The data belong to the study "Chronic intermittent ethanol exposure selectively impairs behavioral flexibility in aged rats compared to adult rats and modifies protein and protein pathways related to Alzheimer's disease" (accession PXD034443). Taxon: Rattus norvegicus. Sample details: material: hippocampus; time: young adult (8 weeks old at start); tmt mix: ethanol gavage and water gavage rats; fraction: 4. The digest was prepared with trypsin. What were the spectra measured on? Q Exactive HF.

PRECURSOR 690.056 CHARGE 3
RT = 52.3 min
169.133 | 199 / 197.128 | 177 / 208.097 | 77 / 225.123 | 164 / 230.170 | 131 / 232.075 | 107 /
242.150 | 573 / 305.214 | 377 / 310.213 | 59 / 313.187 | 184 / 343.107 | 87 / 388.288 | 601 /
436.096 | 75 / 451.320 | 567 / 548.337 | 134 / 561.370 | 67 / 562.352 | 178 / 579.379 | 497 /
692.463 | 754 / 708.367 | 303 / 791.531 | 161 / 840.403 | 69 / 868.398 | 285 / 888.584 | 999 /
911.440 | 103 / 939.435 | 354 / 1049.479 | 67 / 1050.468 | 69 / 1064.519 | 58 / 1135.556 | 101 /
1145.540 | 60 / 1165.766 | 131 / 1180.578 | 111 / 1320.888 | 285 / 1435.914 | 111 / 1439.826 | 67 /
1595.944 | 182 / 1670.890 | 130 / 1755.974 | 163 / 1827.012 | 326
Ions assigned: 451.320 y1 +K[TMTpro], 579.379 y2 +Q, 692.463 y3 +L, 791.531 y4 +V, 888.584 y5 +P, 1320.888 y6 +K[TMTpro], 1435.914 y7 +D, 1595.944 y8 +C[Carbamidomethyl], 1755.974 y9 +C[Carbamidomethyl], 1827.012 y10 +A, 242.150 b2 +LQ, 313.187 b3 +A, 1180.578 b7, 561.370 y2-H2O, 562.352 y2-NH3, 225.123 b2-NH3, 169.133 internal-PV-CO, 197.128 internal-PV, 232.075 internal-AC[Carbamidomethyl], 310.213 internal-PVL, 436.096 internal-C[Carbamidomethyl]C[Carbamidomethyl]D, 548.337 internal-DK[TMTpro], 708.367 internal-C[Carbamidomethyl]DK[TMTpro], 868.398 internal-C[Carbamidomethyl]C[Carbamidomethyl]DK[TMTpro], 305.214 intact tag
Proposed peptide: LQAC[Carbamidomethyl]C[Carbamidomethyl]DK[TMTpro]PVLQK[TMTpro] (0.99)
Mods: carbamidomethylation on C4, carbamidomethylation on C5, a TMTpro tag on K7 and a TMTpro tag on K12
Molecular formula: C77[13C]14H156N20[15N]4O25S2
Calculated monoisotopic mass: 2067.1466 Da
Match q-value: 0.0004
Stretches of unproven order: L1-Q2